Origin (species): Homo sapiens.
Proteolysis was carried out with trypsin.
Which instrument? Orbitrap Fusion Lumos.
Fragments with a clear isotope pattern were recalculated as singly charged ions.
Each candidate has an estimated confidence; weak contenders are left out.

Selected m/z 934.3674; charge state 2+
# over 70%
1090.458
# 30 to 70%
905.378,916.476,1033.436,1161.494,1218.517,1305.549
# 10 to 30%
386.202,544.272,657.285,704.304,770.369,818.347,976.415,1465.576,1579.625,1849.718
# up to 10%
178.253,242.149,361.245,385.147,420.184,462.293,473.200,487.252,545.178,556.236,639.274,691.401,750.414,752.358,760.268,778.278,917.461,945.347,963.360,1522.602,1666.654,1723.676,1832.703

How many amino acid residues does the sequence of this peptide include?
Number of residues: 22.

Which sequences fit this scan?
SGGSGGC(+57.02)SGAGGASNC(+57.02)GTGSGR(+10.01)
Confidence: 0.99
Competing matches: -

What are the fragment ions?
mz,ion
242.15,y2
385.15,b6-18
386.20,y4
487.25,y5
544.27,y6
545.18,b7-18
704.30,y7
760.27,b10-18
778.28,b10
818.35,y8
905.38,y9
945.35,b13-18
963.36,b13
976.42,y10
1033.44,y11
1090.46,y12
1161.49,y13
1218.52,y14
1305.55,y15
1465.58,y16
1522.60,y17
1579.63,y18
1666.65,y19
1723.68,y20

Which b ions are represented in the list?
b10 and b13.

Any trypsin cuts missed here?
None were missed.

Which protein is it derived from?
Signal peptidase complex subunit 2 (SPCS2, Q15005), residues 11 to 32.

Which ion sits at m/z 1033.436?
The peak at m/z 1033.436 comes from y11, that is, the last 11 residues (GASNCGTGSGR), charge 1+.